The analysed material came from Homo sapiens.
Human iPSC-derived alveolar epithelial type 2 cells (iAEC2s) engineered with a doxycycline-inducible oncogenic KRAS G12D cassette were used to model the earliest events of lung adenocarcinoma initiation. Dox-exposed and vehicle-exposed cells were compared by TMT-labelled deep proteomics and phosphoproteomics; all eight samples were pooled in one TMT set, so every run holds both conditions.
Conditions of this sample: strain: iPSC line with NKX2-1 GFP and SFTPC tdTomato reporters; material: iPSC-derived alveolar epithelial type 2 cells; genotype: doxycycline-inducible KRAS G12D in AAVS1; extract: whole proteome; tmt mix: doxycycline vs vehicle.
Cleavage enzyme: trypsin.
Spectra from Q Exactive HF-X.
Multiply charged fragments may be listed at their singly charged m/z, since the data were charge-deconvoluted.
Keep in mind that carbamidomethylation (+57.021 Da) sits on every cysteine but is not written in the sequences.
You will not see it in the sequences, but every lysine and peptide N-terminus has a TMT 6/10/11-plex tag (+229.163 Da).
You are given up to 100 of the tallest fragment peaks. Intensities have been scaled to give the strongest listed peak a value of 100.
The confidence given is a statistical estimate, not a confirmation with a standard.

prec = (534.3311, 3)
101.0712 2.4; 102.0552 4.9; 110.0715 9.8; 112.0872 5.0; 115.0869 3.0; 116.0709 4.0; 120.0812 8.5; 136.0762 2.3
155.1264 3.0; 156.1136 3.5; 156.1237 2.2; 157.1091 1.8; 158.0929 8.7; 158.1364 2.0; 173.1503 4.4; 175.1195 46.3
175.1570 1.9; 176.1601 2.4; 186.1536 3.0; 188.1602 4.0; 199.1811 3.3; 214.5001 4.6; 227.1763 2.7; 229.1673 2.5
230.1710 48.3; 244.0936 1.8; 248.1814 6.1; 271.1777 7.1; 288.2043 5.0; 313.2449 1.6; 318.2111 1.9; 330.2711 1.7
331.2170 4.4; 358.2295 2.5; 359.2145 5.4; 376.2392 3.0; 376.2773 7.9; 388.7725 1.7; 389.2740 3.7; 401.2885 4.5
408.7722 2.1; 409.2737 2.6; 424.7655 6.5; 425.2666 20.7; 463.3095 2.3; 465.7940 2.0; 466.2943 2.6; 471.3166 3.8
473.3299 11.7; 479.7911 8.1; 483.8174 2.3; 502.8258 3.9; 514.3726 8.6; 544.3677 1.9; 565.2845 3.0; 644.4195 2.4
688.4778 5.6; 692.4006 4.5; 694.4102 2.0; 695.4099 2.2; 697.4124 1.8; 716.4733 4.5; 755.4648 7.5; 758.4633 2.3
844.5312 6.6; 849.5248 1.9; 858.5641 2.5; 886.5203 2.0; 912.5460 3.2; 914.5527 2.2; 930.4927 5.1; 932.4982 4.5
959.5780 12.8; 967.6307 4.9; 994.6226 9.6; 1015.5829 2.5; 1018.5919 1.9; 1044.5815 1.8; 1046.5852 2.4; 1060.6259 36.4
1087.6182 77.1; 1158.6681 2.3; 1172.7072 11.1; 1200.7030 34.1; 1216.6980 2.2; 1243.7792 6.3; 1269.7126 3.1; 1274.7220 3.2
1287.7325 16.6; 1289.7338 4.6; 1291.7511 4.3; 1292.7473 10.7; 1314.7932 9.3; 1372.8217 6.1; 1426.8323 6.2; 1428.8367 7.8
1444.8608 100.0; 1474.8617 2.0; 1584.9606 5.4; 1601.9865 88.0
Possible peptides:
1) EKQNEIILR (confidence 99%)
Modifications: only the fixed ones
Matched intensity: 35%
Backbone bonds with an ion: 8 of 8
Measured neutral mass: 1599.971 Da
Residues whose order the peaks leave open: none
Peak identities:
- 175.1195: y1 +R
- 288.2043: y2 +L
- 401.2885: y3 +I
- 514.3726: y4 +I
- 359.2145: b1 +E
- 716.4733: b2 +K
- 844.5312: b3 +Q
- 479.7911: b4++ +N
- 1087.6182: b5 +E
- 1200.7030: b6 +I
- 157.1091: y1-H2O
- 158.0929: y1-NH3
- 271.1777: y2-NH3
- 331.2170: a1
- 688.4778: a2
- 1172.7072: a6
- 101.0712: imm. Q
- 102.0552: imm. E
- 112.0872: imm. R-NH3
- 230.1710: whole tag